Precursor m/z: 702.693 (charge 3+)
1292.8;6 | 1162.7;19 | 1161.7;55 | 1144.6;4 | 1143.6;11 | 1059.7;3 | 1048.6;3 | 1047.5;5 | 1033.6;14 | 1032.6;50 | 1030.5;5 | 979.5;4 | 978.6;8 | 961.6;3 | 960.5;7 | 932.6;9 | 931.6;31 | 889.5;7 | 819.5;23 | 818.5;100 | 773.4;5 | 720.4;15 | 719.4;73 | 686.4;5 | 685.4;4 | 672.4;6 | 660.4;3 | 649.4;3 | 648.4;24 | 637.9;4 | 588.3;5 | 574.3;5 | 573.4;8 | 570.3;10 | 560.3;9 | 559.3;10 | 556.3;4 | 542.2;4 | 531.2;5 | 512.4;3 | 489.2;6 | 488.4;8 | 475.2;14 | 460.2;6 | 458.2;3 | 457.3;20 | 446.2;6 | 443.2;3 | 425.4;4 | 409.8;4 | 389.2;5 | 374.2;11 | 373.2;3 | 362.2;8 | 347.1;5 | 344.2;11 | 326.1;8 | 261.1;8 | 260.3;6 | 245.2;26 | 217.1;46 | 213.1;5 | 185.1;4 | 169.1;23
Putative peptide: LADLTNYNAAVAAVTEDQVK - 0.90
Chemical formula: C91H148N24O33
Share of listed intensity explained: 35%
Cleavages seen: 8 of 19
Order not fixed by the main ion series: L1-A2, D3-A10, T15-E16, Q18-K20
Marked peaks:
- 185.1: b2
- 245.2: y4 2+
- 374.2: y3
- 409.8: y7 2+
- 719.4: y6
- 720.4: y6 M+1
- 773.4: b7-H2O
- 818.5: y7
- 819.5: y7 M+1
- 889.5: y8
- 960.5: y9
- 1047.5: b10
- 1048.6: b10 M+1
- 1059.7: y10

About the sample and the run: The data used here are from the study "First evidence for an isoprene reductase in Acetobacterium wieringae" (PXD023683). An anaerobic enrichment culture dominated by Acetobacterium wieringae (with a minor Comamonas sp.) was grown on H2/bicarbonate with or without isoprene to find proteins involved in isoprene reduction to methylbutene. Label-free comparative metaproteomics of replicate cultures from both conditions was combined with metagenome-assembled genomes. The sample: organism: enrichment culture (Acetobacterium wieringae and Comamonas sp.); material: cells; medium: H2/bicarbonate minimal medium; treatment: no isoprene; time: 10 days. For digestion, trypsin was used. These are HCD spectra acquired on Orbitrap Fusion Lumos. Fragment m/z values are accurate only to about 0.5.